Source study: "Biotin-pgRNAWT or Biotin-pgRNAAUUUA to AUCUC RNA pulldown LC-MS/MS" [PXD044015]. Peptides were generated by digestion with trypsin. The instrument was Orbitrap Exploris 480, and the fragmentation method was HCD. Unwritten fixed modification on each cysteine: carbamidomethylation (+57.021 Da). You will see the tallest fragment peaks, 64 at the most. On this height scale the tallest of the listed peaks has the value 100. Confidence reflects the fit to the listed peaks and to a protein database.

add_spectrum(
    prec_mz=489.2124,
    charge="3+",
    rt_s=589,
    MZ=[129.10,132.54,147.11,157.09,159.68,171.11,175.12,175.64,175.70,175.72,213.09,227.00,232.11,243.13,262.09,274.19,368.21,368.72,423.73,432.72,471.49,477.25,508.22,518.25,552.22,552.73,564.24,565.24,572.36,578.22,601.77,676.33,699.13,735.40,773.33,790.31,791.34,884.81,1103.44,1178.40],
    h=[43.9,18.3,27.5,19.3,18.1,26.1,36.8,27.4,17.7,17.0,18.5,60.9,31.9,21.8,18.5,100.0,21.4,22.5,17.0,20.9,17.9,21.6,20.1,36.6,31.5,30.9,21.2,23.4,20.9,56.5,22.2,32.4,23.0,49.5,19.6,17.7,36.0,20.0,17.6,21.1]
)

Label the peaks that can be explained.
y1 +R at 175.12 | y2 +V at 274.19 | y4 +ED at 518.25 | y6 +SA at 676.33 | y7 +D at 791.34 | b5 at 578.22 | b7 +PD at 790.31 | y7-H2O at 773.33

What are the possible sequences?
KCDSSPDSAEDVR - almost certain

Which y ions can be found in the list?
y1, y2, y4, y6 and y7.

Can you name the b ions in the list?
b5 and b7.